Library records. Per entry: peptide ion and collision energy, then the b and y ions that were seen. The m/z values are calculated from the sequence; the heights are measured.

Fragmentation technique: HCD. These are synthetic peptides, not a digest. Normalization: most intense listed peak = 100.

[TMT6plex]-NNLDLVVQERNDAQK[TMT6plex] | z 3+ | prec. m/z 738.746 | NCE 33
-----
1) 344.213 26.7 = b1
2) 376.276 55.0 = y1
3) 458.256 15.0 = b2
4) 480.775 35.0 = y6^2
5) 504.334 18.3 = y2
6) 571.340 11.7 = b3
7) 575.371 91.7 = y3
8) 658.860 11.7 = y9^2
9) 686.367 85.0 = b4
10) 690.398 11.7 = y4
11) 705.899 15.0 = b10^2
12) 708.394 16.7 = y10^2
13) 764.936 100.0 = y11^2
14) 799.451 36.7 = b5
15) 804.441 25.0 = y5
16) 820.434 96.7 = b12^2
17) 822.449 13.3 = y12^2
18) 878.991 13.3 = y13^2
19) 898.520 38.3 = b6
20) 919.982 8.3 = b14^2
21) 936.013 18.3 = y14^2
22) 997.588 16.7 = b7
-----

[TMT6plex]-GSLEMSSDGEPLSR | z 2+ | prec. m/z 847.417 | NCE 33
-----
1) 175.119 18.0 = y1
2) 262.151 5.0 = y2
3) 287.192 11.0 = b1
4) 374.224 14.0 = b2
5) 472.288 63.0 = y4
6) 487.308 13.0 = b3
7) 616.350 30.0 = b4
8) 658.352 100.0 = y6
9) 747.391 12.0 = b5
10) 773.379 4.0 = y7
11) 834.423 11.0 = b6
12) 860.411 4.0 = y8
13) 921.455 5.0 = b7
14) 947.443 7.0 = y9
15) 1036.482 47.0 = b8
16) 1078.483 13.0 = y10
17) 1093.503 9.0 = b9
18) 1207.526 6.0 = y11
19) 1222.546 39.0 = b10
20) 1319.599 3.0 = b11
21) 1320.610 7.0 = y12
22) 1407.642 4.0 = y13
23) 1519.715 5.0 = b13
-----

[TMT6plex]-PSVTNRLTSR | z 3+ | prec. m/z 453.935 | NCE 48
-----
1) 175.119 100.0 = y1
2) 262.151 16.0 = y2
3) 316.696 2.0 = y5^2
4) 363.199 29.0 = y3
5) 373.717 2.0 = y6^2
6) 414.255 76.0 = b2
7) 424.241 4.0 = y7^2
8) 442.761 5.0 = b6^2
9) 473.775 2.0 = y8^2
10) 476.283 25.0 = y4
11) 513.323 23.0 = b3
12) 517.291 3.0 = y9^2
13) 593.343 3.0 = b9^2
14) 614.371 6.0 = b4
15) 728.414 4.0 = b5
16) 746.427 2.0 = y6
-----

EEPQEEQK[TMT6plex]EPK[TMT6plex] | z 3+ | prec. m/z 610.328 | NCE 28
-----
1) 237.168 9.5 = y2^2
2) 259.092 19.1 = b2
3) 473.328 100.0 = y2
4) 480.318 19.1 = y4^2
5) 484.204 14.3 = b4
6) 544.347 42.9 = y5^2
7) 602.371 19.1 = y3
8) 608.869 57.2 = y6^2
9) 673.390 47.6 = y7^2
10) 678.828 14.3 = b9^2
11) 737.419 14.3 = y8^2
12) 785.946 85.8 = y9^2
-----

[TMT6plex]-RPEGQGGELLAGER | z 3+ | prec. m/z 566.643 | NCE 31
-----
1) 175.119 100.0 = y1
2) 193.639 12.0 = b1^2
3) 273.156 3.0 = y5^2
4) 304.162 3.0 = y2
5) 306.687 53.0 = b3^2
6) 329.698 3.0 = y6^2
7) 335.198 18.0 = b4^2
8) 361.183 26.0 = y3
9) 386.271 7.0 = b1
10) 399.227 21.0 = b5^2
11) 427.738 12.0 = b6^2
12) 432.220 61.0 = y4
13) 456.248 14.0 = b7^2
14) 520.770 94.0 = b8^2
15) 545.304 61.0 = y5
16) 577.312 82.0 = b9^2
17) 612.367 3.0 = b3
18) 633.854 78.0 = b10^2
19) 656.828 6.0 = y13^2
20) 658.388 43.0 = y6
21) 669.388 57.0 = b4
22) 697.883 38.0 = b12^2
23) 762.404 74.0 = b13^2
24) 787.431 10.0 = y7
25) 797.447 3.0 = b5
26) 844.452 14.0 = y8
27) 854.468 1.0 = b6
28) 901.474 30.0 = y9
29) 911.490 2.0 = b7
30) 1029.532 4.0 = y10
31) 1040.532 10.0 = b8
32) 1086.554 16.0 = y11
33) 1153.616 7.0 = b9
34) 1312.649 5.0 = y13
-----

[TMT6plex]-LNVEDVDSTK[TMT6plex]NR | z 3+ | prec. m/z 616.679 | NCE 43
-----
1) 175.119 52.0 = y1
2) 289.162 10.0 = y2
3) 323.714 4.0 = y3^2
4) 343.254 46.0 = b1
5) 374.237 4.0 = y4^2
6) 417.753 100.0 = y5^2
7) 457.297 78.0 = b2
8) 475.267 6.0 = y6^2
9) 524.801 30.0 = y7^2
10) 556.366 34.0 = b3
11) 582.315 4.0 = y8^2
12) 646.420 2.0 = y3
13) 646.836 2.0 = y9^2
14) 685.408 20.0 = b4
15) 696.370 3.0 = y10^2
16) 747.467 2.0 = y4
17) 753.391 3.0 = y11^2
18) 800.435 58.0 = b5
19) 834.500 14.0 = y5
20) 837.459 4.0 = b11^2
21) 899.504 3.0 = b6
22) 949.526 6.0 = y6
23) 1014.531 10.0 = b7
24) 1048.595 5.0 = y7
25) 1101.562 2.0 = b8
26) 1163.622 4.0 = y8
27) 1292.664 5.0 = y9
-----

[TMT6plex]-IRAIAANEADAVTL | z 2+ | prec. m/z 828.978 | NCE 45
-----
1) 132.102 12.0 = y1
2) 233.150 25.0 = y2
3) 343.254 11.0 = b1
4) 470.301 62.0 = b7^2
5) 499.355 10.0 = b2
6) 534.822 82.0 = b8^2
7) 570.340 23.0 = b9^2
8) 627.854 100.0 = b10^2
9) 663.372 3.0 = b11^2
10) 683.477 5.0 = b4
11) 754.514 9.0 = b5
12) 825.551 11.0 = b6
13) 939.594 15.0 = b7
14) 1068.636 9.0 = b8
15) 1139.673 2.0 = b9
16) 1254.700 26.0 = b10
17) 1325.737 1.0 = b11
-----

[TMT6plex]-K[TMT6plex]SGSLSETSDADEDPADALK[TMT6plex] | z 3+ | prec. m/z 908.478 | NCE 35
-----
1) 294.218 3.0 = b1^2
2) 337.734 4.0 = b2^2
3) 366.244 2.0 = b3^2
4) 376.276 60.0 = y1
5) 409.760 11.0 = b4^2
6) 422.260 10.0 = y6^2
7) 466.302 12.0 = b5^2
8) 489.360 26.0 = y2
9) 509.818 17.0 = b6^2
10) 560.397 49.0 = y3
11) 574.340 35.0 = b7^2
12) 587.428 11.0 = b1
13) 624.864 22.0 = b8^2
14) 668.380 11.0 = b9^2
15) 674.460 3.0 = b2
16) 675.424 32.0 = y4
17) 725.893 72.0 = b10^2
18) 731.482 3.0 = b3
19) 746.461 19.0 = y5
20) 761.412 13.0 = b11^2
21) 818.514 6.0 = b4
22) 818.925 38.0 = b12^2
23) 843.514 100.0 = y6
24) 883.446 9.0 = b13^2
25) 940.960 37.0 = b14^2
26) 958.541 11.0 = y7
27) 1018.630 6.0 = b6
28) 1082.518 4.0 = b17^2
29) 1087.583 7.0 = y8
30) 1147.672 12.0 = b7
31) 1202.610 8.0 = y9
32) 1248.720 3.0 = b8
33) 1273.647 8.0 = y10
34) 1388.674 3.0 = y11
35) 1450.779 9.0 = b10
36) 1475.706 5.0 = y12
37) 1636.843 4.0 = b12
38) 1880.913 7.0 = b14
-----